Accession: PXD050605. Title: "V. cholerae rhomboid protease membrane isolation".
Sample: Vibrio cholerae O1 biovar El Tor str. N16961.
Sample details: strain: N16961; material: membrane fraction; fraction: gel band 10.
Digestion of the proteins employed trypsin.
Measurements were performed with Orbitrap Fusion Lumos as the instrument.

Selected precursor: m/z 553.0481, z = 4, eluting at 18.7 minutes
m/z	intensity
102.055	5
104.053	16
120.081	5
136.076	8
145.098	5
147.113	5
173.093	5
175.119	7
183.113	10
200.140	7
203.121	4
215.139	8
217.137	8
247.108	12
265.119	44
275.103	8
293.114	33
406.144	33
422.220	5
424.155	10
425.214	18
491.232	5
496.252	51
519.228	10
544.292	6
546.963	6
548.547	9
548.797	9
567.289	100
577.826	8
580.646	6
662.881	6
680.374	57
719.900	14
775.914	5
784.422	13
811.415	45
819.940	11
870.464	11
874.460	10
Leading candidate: QVEITAENGLHTRPAAQFVK
Match probability: 90%
Chemical formula: C97H157N29O30; Precursor error: -0.8 ppm; Share of listed intensity explained: 19%; Backbone bonds with an ion: 7 of 19; Protein match: Phosphocarrier protein HPr (ptsH, Q9KTD6); Protein positions: 5-24; Observed mass: 2208.163 Da; Order not shown by the fragments: Q1-I4, G9-L10, H11-V19
Peak annotations:
102.055	5	Imm-E
104.053	16	n/a
120.081	5	Imm-F
136.076	8	n/a
145.098	5	n/a
147.113	5	y1
173.093	5	n/a
175.119	7	n/a
183.113	10	n/a
200.140	7	a2
203.121	4	n/a
215.139	8	n/a
217.137	8	n/a
247.108	12	n/a
265.119	44	n/a
275.103	8	n/a
293.114	33	n/a
406.144	33	n/a
422.220	5	n/a
424.155	10	n/a
425.214	18	n/a
491.232	5	n/a
496.252	51	n/a
519.228	10	n/a
544.292	6	n/a
546.963	6	y15^3
548.547	9	p-H2O^4
548.797	9	p-NH3^4
567.289	100	n/a
577.826	8	y10^2
580.646	6	y16^3
662.881	6	y12^2
680.374	57	n/a
719.900	14	y13^2
775.914	5	y14-NH3^2
784.422	13	y14^2
811.415	45	n/a
819.940	11	y15^2
870.464	11	y16^2
874.460	10	n/a